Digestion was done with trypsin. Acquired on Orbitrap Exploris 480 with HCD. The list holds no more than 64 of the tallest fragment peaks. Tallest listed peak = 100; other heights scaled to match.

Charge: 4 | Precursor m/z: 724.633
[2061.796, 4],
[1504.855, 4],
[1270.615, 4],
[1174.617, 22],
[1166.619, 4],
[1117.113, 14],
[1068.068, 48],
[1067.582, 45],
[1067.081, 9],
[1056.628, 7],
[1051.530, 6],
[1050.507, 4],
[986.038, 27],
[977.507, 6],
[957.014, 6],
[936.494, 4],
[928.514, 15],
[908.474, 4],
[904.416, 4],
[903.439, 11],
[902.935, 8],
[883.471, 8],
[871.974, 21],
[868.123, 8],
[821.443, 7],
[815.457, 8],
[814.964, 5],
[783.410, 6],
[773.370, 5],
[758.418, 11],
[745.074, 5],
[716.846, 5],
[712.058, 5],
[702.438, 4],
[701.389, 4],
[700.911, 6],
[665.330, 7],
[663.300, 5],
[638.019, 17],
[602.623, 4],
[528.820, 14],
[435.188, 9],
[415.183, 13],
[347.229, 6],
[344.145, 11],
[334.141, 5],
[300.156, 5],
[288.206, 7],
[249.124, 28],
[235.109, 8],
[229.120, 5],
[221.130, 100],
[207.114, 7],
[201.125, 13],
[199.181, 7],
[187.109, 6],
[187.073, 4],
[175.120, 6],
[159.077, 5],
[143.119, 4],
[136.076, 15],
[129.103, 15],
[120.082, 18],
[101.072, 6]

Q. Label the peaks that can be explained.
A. y3 at 347.229, y6 at 702.438, y9 at 1056.628, y9^2 at 528.820, y12^2 at 700.911, y13^2 at 758.418, y14^2 at 814.964, y15^2 at 871.974, y16^2 at 928.514, y17^2 at 986.038, y18^2 at 1067.582, y18^3 at 712.058, y19^2 at 1117.113, y19^3 at 745.074, y20^2 at 1174.617, y20^3 at 783.410, b2 at 249.124, b4 at 435.188, b6 at 663.300, y1-18 at 129.103, y17-17^2 at 977.507, a2 at 221.130, internal-AD-28 at 159.077, internal-AD at 187.073, internal-TV at 201.125, internal-DI at 229.120, internal-ADI at 300.156, internal-FAD at 334.141, internal-DID at 344.145, internal-ADID at 415.183, imm. F at 120.082, imm. Y at 136.076

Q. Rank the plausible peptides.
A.
  TFADIDVYDINLN[Deamidated]TKDPEKIIETVK: 0.95